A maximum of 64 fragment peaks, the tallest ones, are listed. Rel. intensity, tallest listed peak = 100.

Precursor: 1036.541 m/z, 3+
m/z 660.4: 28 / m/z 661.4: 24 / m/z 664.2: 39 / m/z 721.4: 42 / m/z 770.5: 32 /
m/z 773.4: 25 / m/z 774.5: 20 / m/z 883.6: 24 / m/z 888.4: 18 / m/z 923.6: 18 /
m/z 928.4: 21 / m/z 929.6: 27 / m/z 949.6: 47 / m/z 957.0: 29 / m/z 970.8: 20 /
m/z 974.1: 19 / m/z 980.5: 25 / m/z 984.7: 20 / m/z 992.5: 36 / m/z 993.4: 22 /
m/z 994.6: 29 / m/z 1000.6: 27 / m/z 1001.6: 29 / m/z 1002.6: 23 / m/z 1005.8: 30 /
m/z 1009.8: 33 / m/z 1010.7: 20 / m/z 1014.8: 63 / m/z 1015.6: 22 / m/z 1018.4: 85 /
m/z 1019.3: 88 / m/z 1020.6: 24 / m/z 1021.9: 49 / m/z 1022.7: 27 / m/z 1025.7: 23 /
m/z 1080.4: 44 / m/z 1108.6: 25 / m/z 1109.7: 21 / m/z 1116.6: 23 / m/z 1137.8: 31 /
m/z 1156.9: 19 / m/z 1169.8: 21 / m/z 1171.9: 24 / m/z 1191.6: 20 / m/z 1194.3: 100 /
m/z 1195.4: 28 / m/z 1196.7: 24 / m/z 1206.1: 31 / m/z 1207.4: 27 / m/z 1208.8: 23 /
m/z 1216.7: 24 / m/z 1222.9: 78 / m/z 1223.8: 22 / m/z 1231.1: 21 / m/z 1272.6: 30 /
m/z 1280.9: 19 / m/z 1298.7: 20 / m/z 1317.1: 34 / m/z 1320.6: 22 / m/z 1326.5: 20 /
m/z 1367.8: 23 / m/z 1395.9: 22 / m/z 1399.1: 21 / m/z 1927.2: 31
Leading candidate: LPFLDIAPLDIGGADQEFFVDIGPVC[+71.0371]FK
Probability: 0.30
Other contenders: another sequence or form (prob. 0.70)
Interpreted peaks: y5 = 664.2, y6 = 721.4, y8 = 949.6, y21++ = 1169.8, b7 = 770.5, b9 = 980.5, b11 = 1208.8, b17++ = 883.6, b18++ = 957.0, b20++ = 1080.4, b21++ = 1137.8, b22++ = 1194.3, b23++ = 1222.9, b25++ = 1320.6, b19-H2O++ = 1021.9

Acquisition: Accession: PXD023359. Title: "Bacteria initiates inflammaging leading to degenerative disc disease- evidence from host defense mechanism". Sample organism: Homo sapiens. Sample details: clinical group: herniated disc. The proteins underwent trypsin digestion. These are CID spectra acquired on LTQ Orbitrap Velos. Fragment m/z values are accurate only to about 0.5.